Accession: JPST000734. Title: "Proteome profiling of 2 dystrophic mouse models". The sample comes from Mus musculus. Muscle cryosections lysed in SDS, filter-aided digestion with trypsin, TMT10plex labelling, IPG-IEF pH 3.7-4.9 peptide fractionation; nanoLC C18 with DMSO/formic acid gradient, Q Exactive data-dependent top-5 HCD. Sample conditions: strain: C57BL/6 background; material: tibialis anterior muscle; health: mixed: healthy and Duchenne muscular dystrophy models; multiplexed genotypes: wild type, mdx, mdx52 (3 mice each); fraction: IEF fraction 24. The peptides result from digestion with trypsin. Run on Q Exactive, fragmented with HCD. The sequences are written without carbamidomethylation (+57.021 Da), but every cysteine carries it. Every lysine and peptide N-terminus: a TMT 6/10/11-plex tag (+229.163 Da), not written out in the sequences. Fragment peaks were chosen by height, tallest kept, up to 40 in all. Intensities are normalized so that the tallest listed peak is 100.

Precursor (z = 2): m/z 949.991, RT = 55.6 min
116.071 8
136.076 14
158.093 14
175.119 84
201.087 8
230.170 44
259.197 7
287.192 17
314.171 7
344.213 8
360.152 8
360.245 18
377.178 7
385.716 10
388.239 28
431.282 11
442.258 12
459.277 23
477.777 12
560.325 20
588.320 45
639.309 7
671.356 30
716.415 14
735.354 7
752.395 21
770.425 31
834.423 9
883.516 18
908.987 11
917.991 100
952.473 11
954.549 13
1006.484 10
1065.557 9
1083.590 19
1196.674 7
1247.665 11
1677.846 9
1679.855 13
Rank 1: GTAEM(ox)VLAELYVSDR (prob. 0.99)
Chemical formula: C79[13C]4H136N19[15N]O28S
Monoisotopic mass: 1897.9658 Da
Explained intensity: 83%
Cleavages seen: 11 of 14
Protein match: Asparagine--tRNA ligase, cytoplasmic (Nars1, Q8BP47)
Location: 8-22
Taxon: Mus musculus
Observed mass: 1897.967 Da
Fragment matches:
917.991 → precursor-64^2
175.119 → y1
588.320 → b4
230.170 → cleaved tag
770.425 → b6-64
671.356 → b5-64
388.239 → b2
459.277 → b3
752.395 → y6
560.325 → a4
1083.590 → b9-64
360.245 → a2
287.192 → b1
136.076 → imm Y
158.093 → y1-17
954.549 → b8-64
1247.665 → y11-64
952.473 → y8
431.282 → a3
834.423 → b6
1065.557 → y9
201.087 → internal-AE
360.152 → y3-17
1196.674 → b10-64
377.178 → y3
314.171 → internal-LAE
259.197 → a1
735.354 → b5
639.309 → y5